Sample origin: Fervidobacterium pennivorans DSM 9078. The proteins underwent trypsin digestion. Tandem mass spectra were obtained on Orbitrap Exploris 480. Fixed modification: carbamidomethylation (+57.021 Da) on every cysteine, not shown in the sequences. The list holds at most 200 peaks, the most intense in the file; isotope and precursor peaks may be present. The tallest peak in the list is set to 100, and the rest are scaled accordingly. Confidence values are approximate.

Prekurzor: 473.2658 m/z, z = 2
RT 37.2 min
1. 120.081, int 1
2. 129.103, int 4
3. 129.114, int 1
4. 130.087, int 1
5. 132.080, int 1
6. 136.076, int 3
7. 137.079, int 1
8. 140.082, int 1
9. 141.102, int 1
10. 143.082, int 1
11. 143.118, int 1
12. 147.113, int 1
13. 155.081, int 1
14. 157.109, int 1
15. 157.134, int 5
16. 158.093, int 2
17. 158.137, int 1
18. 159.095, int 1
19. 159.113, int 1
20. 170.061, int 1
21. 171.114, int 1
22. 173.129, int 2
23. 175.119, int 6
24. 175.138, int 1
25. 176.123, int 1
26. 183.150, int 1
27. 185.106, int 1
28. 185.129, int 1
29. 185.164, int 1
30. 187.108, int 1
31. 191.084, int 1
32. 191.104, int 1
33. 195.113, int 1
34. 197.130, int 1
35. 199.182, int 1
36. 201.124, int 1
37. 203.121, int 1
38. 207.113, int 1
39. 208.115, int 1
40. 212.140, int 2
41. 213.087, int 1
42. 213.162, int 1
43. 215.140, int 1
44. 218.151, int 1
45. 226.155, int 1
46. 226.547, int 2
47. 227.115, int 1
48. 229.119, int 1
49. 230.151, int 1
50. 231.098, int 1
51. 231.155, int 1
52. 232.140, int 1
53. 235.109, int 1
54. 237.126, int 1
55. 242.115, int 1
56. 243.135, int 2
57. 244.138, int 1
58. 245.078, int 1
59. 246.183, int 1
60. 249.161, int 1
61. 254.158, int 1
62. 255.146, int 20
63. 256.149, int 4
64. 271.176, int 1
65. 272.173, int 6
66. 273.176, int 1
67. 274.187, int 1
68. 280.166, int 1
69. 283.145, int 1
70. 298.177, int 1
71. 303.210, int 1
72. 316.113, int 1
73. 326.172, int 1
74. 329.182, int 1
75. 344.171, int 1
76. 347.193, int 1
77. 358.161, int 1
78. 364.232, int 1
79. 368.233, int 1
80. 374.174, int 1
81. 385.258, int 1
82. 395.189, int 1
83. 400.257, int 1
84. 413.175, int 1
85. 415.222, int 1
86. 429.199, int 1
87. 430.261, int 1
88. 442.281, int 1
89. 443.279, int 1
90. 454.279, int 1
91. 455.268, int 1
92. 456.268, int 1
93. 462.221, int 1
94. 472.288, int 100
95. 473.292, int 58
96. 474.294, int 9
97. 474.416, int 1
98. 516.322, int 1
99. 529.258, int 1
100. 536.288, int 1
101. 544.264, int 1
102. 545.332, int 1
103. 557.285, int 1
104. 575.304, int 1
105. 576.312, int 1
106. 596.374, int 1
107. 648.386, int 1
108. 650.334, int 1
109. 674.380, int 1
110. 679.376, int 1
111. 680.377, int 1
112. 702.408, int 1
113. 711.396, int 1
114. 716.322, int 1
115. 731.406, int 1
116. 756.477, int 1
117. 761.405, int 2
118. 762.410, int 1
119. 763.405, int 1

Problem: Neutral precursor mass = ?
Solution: With 1.00728 as the proton mass, (m/z − 1.00728) × 2 = 944.517 Da.

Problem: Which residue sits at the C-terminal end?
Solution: K, that is, lysine.

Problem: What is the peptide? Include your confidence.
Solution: AISVIDEAK - secure, 99%

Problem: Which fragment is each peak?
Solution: 147.113 = y1, 218.151 = y2, 347.193 = y3, 462.221 = y4, 575.304 = y5, 674.380 = y6, 761.405 = y7, 185.129 = b2, 129.103 = y1-H2O, 130.087 = y1-NH3, 201.124 = y2-NH3, 329.182 = y3-H2O, 157.134 = a2, 158.137 = a2 M+1, 576.312 = y5 M+1, 762.410 = y7 M+1